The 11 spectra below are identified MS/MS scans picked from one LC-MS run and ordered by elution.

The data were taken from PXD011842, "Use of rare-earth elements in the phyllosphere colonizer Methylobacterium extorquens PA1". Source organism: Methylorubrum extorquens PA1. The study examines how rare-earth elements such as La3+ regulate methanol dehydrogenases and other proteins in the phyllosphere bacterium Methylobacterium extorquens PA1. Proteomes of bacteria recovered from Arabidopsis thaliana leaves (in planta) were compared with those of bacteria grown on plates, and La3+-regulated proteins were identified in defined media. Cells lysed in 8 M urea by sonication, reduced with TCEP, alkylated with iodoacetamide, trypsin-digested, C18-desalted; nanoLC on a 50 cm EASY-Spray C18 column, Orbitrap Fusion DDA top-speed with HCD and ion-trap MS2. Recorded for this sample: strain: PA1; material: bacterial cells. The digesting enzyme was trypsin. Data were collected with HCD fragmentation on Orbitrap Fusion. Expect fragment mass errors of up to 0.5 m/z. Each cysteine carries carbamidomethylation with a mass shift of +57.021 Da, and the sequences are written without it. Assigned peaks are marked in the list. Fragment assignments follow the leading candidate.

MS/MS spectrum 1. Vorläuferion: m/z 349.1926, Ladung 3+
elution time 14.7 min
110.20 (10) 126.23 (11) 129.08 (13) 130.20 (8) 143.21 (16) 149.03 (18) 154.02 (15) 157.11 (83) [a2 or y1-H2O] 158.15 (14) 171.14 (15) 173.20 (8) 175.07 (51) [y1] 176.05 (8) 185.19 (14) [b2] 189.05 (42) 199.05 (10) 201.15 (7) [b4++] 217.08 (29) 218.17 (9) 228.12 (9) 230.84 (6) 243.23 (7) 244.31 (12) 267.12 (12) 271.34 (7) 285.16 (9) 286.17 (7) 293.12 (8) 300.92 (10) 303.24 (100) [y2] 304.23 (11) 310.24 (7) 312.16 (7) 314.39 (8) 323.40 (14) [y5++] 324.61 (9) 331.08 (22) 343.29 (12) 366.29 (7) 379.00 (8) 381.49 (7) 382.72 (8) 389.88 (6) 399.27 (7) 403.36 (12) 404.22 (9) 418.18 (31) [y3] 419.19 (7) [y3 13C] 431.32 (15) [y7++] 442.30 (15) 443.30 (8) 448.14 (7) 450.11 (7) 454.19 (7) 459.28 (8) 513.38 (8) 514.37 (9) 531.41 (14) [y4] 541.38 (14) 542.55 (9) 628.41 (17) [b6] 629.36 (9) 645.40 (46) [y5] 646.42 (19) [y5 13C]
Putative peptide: ALSENLDKR
Chance of being right: 0.99
Elemental formula: C43H76N14O16
Calculated mass: 1044.5564 Da
Precursor mass error: -0.4 ppm
From protein: MCE family protein (KEC54_04460, A0A1P8QK54)
Species: Methylorubrum extorquens

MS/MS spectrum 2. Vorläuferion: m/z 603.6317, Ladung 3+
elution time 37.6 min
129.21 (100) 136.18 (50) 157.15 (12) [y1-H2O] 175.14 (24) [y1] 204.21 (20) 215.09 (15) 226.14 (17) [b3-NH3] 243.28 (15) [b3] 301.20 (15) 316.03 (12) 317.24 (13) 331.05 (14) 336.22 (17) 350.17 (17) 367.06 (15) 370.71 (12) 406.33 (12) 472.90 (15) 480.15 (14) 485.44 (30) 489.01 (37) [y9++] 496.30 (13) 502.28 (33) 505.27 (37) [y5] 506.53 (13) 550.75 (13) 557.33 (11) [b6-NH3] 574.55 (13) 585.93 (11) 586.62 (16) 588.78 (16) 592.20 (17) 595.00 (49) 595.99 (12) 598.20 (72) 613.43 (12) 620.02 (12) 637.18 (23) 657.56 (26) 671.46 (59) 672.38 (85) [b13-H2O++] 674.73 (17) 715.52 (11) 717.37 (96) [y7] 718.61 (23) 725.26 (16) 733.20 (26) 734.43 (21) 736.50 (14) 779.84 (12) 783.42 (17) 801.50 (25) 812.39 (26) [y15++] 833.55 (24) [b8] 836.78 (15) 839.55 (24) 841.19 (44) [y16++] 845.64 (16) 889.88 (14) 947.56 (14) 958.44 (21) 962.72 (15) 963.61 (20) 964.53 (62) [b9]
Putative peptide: KGGFAICVMKPDGSGER
Chance of being right: 0.99
Elemental formula: C76H125N23O24S2
Calculated mass: 1807.8709 Da
Precursor mass error: +1.3 ppm
From protein: Tol-Pal system protein TolB (tolB, A0AAX3WHL1)
Species: Methylorubrum extorquens

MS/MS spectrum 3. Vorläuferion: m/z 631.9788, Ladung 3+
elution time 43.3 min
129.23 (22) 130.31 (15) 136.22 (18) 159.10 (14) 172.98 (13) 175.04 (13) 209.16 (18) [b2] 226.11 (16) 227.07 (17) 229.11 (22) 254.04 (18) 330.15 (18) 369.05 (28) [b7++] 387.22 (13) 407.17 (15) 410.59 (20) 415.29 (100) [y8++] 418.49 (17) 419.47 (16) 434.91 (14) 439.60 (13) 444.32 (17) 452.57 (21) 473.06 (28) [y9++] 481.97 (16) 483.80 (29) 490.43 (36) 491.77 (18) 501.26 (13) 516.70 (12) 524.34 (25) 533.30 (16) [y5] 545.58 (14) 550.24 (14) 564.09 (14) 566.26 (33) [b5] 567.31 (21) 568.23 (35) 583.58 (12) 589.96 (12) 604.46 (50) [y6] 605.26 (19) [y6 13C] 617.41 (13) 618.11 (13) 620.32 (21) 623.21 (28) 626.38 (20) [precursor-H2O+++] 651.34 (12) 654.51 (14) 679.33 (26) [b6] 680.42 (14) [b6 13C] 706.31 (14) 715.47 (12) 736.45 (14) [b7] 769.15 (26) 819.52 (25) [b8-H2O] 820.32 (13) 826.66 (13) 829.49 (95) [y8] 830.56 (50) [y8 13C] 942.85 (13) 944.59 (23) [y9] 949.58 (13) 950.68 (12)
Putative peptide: HAVEELGTLDPQAGEEAK
Chance of being right: 0.99
Elemental formula: C80H128N22O31
Calculated mass: 1892.9116 Da
Precursor mass error: +1.6 ppm
From protein: DNA repair protein RecN (recN, A0AAX3W9F3)
Species: Methylorubrum extorquens

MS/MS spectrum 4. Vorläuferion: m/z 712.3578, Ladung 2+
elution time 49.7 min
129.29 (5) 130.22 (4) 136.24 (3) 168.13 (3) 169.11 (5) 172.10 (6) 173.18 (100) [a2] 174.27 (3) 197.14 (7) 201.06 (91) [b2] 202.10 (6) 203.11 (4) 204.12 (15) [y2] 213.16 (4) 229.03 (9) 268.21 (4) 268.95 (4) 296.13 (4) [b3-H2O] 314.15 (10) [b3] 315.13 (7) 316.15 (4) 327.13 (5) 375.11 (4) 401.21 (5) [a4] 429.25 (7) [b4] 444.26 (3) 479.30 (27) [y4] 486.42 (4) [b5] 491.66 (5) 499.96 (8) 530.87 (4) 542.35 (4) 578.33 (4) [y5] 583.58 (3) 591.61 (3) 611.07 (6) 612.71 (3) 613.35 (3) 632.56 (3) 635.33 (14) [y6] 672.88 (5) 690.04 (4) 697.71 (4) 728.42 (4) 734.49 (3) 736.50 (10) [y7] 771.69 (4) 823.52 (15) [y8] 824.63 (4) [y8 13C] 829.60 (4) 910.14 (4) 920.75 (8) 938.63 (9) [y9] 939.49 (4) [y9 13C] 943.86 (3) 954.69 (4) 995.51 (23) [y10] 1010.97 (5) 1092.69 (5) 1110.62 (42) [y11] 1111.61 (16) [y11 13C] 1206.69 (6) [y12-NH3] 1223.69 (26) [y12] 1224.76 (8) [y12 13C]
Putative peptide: TVIDGDSTGVFQGK
Chance of being right: 0.99
Elemental formula: C61H98N16O23
Calculated mass: 1422.6991 Da
Precursor mass error: +1.4 ppm

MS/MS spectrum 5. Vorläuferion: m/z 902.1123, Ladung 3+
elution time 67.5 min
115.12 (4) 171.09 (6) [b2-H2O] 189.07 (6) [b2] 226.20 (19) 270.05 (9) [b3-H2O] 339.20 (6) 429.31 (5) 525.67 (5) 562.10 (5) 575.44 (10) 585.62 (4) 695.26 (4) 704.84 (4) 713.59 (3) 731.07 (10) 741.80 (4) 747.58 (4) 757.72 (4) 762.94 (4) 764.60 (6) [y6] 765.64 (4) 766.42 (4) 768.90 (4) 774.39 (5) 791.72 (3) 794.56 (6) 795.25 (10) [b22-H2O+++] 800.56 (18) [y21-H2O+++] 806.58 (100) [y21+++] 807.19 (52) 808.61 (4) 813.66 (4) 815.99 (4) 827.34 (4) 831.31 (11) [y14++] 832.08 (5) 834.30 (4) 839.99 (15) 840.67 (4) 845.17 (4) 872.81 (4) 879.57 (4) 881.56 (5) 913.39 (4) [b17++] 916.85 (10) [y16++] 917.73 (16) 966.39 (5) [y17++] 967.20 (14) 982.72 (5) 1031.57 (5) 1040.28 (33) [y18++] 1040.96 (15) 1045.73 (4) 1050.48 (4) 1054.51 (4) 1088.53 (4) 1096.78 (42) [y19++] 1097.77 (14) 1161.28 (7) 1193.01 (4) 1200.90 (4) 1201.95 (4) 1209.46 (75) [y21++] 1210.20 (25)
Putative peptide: TSVPQIFVGDRHVGGCDDLYALER
Chance of being right: 0.90
Elemental formula: C117H182N34O38S
Calculated mass: 2703.3075 Da
Precursor mass error: +2.8 ppm
From protein: Glutaredoxin (grxC, A0AAX3WA62)
Species: Methylorubrum extorquens

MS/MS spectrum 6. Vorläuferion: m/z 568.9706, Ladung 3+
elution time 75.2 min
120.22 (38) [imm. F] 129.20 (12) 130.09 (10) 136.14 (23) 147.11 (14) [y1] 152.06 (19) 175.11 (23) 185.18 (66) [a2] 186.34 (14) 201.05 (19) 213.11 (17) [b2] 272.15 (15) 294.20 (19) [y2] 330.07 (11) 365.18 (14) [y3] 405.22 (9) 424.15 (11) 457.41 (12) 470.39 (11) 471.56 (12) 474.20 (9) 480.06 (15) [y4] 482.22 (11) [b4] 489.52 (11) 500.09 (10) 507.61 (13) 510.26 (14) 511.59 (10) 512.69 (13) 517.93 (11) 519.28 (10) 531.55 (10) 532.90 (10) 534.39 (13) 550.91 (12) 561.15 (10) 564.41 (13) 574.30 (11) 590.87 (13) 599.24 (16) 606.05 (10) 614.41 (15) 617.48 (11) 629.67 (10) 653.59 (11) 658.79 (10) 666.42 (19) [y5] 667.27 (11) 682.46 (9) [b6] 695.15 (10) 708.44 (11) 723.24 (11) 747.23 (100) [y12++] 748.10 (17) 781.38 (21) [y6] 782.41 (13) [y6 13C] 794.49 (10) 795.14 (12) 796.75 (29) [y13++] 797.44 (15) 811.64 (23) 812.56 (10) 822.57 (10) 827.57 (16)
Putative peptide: LVLRAEEIDWDAFK
Chance of being right: 0.99
Elemental formula: C79H121N19O23
Calculated mass: 1703.8883 Da
Precursor mass error: +1.0 ppm
From protein: 4-hydroxy-3-methylbut-2-enyl diphosphate reductase (ispH, A0A1P8QTY5)
Species: Methylorubrum extorquens

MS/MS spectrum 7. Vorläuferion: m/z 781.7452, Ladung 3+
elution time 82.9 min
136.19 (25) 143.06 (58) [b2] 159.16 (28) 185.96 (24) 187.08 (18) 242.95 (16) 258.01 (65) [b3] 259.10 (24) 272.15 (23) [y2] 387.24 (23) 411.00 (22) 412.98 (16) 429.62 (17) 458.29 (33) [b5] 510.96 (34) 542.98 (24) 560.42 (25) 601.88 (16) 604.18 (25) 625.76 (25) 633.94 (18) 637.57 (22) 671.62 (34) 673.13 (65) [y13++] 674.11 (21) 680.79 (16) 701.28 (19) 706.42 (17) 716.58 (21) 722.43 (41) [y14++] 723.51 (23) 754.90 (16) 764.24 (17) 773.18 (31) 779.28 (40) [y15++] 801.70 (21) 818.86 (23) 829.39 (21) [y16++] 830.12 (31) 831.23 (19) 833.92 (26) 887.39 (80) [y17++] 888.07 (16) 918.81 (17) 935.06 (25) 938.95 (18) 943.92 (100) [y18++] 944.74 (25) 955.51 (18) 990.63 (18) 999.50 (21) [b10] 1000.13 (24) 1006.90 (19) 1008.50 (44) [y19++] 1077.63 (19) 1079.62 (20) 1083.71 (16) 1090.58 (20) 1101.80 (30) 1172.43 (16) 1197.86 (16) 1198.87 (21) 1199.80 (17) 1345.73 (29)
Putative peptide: AADAELDTLVFDGSLKGPLSAPR
Chance of being right: 0.99
Elemental formula: C103H167N27O35
Calculated mass: 2342.2118 Da
Precursor mass error: +0.8 ppm

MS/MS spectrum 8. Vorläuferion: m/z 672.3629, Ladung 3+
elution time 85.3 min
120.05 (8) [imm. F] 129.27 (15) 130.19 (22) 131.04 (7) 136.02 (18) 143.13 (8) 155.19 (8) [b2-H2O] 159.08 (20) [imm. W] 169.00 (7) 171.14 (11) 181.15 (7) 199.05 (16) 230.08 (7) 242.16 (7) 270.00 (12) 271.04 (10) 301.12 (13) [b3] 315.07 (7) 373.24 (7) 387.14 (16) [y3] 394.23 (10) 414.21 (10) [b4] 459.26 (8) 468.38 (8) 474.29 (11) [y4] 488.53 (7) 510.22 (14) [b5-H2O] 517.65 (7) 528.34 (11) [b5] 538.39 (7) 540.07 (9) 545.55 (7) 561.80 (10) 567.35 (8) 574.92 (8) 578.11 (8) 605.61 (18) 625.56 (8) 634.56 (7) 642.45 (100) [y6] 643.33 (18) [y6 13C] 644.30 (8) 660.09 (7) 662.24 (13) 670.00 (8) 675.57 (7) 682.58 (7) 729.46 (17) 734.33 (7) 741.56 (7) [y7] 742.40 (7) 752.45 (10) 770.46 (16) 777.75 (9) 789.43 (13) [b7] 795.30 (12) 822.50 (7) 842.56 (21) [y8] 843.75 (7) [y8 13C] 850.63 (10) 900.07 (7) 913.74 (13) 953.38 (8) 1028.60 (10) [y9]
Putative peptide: ATQINFNPTWTVPASIVR
Chance of being right: 0.99
Elemental formula: C92H143N25O26
Calculated mass: 2014.0636 Da
Precursor mass error: +1.6 ppm
From protein: L,D-transpeptidase family protein (KEC54_08040, A0A1P8QIM4)
Species: Methylorubrum extorquens

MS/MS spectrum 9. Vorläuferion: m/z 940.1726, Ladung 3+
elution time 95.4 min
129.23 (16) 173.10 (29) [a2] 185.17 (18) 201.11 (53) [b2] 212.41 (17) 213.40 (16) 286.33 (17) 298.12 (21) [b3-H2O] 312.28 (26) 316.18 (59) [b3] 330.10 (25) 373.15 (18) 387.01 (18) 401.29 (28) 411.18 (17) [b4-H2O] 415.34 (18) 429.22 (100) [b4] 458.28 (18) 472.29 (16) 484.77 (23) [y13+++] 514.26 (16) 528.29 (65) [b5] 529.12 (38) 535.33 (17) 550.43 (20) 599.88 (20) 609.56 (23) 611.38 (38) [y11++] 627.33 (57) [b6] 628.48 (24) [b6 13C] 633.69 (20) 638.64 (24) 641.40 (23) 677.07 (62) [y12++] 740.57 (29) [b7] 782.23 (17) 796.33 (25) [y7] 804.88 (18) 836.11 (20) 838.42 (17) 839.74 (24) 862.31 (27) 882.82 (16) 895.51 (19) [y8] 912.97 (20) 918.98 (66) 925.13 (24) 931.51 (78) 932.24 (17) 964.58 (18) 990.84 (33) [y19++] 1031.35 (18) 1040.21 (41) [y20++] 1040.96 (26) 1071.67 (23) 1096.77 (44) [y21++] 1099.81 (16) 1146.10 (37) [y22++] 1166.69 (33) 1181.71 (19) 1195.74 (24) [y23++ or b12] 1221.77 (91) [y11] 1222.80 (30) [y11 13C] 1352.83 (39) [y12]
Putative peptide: VTDIVVIVVAADDGVMPQTVEAIQHAK
Chance of being right: 0.90
Elemental formula: C124H208N32O40S
Calculated mass: 2817.4946 Da
Precursor mass error: +0.5 ppm
From protein: Translation initiation factor IF-2 (infB, A0A2N9AQR3)
Species: Methylorubrum extorquens

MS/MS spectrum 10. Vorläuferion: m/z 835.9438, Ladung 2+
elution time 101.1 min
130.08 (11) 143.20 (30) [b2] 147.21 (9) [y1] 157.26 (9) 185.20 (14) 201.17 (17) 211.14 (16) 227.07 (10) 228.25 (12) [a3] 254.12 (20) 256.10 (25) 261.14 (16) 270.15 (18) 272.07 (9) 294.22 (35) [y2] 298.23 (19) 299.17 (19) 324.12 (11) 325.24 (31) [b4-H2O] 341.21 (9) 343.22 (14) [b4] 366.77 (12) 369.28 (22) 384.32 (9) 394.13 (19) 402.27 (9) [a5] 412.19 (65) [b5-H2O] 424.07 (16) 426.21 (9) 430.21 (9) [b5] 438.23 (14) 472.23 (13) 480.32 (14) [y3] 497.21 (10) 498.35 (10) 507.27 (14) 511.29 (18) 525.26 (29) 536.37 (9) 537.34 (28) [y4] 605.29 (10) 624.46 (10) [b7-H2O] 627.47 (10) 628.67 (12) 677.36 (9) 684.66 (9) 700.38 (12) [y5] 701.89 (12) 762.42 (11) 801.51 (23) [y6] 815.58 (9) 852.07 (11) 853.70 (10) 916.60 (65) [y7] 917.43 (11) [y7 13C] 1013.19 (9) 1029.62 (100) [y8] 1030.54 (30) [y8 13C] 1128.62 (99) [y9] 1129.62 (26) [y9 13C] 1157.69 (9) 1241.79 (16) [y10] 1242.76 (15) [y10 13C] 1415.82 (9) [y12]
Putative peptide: AALSSIVLDTYGWFK
Chance of being right: 0.99
Elemental formula: C80H119N17O22
Calculated mass: 1669.8716 Da
Precursor mass error: +0.9 ppm

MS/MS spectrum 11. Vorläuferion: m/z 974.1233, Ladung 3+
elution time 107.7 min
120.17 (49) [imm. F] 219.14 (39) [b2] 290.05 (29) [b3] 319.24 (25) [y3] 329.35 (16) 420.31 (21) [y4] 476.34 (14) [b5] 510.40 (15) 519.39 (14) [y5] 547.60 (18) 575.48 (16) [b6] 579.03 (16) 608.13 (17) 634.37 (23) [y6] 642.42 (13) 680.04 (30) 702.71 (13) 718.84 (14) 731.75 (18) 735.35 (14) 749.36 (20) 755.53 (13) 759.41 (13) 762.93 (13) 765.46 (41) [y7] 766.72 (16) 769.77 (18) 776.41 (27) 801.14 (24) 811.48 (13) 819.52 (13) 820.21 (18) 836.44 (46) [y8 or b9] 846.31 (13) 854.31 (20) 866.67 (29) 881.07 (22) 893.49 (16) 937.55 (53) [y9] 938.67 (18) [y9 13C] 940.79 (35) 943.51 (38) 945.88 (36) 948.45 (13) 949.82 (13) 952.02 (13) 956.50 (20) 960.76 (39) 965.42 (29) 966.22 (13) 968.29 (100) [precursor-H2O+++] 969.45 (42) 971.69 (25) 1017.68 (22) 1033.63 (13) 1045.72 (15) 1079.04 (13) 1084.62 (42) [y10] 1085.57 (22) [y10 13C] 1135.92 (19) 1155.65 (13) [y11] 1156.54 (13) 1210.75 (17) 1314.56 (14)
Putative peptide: FAAADVGFGTFSGFMTGTAFTAMDVTTAK
Chance of being right: 0.90
Elemental formula: C132H194N30O41S2
Calculated mass: 2919.3459 Da
Precursor mass error: +0.7 ppm
From protein: Flagellin (TK0001_5657, A0A2N9AY27)
Species: Methylorubrum extorquens